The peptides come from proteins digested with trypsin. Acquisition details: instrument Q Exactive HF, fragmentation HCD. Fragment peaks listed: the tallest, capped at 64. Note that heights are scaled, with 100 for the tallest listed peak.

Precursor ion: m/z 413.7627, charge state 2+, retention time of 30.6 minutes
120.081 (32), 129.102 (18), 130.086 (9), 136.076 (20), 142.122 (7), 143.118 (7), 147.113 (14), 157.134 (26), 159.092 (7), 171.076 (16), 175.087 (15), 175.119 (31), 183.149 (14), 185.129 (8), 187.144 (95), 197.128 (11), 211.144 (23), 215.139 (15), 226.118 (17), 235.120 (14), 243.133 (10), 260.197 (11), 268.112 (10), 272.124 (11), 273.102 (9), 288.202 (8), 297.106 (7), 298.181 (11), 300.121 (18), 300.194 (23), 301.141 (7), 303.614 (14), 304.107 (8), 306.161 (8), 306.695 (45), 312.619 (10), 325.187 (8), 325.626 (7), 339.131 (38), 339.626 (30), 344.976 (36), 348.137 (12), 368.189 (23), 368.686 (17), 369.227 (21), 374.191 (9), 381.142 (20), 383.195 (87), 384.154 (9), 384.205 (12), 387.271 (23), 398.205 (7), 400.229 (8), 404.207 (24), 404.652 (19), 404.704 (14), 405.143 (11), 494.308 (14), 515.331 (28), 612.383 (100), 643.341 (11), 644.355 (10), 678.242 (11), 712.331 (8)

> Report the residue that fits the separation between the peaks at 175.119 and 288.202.
The step is 113.083; leucine or isoleucine (L/I) has residue mass 113.084 and matches it.

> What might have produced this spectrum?
#1 TLPAGVLR [95%]

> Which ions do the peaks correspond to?
175.12 [y1], 187.14 [a2], 197.13 [b2-H2O], 215.14 [b2], 226.12 [internal PAG], 288.20 [y2], 298.18 [y6-NH3++], 306.70 [y6++], 325.19 [internal PAGV], 387.27 [y3], 515.33 [y5], 612.38 [y6]

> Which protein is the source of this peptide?
Dendritic cell nuclear protein 1 (DCANP1, Q8TF63), residues 75 to 82.

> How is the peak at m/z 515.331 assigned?
The signal at m/z 515.331 corresponds to y5, namely the last 5 residues (AGVLR), charge 1+.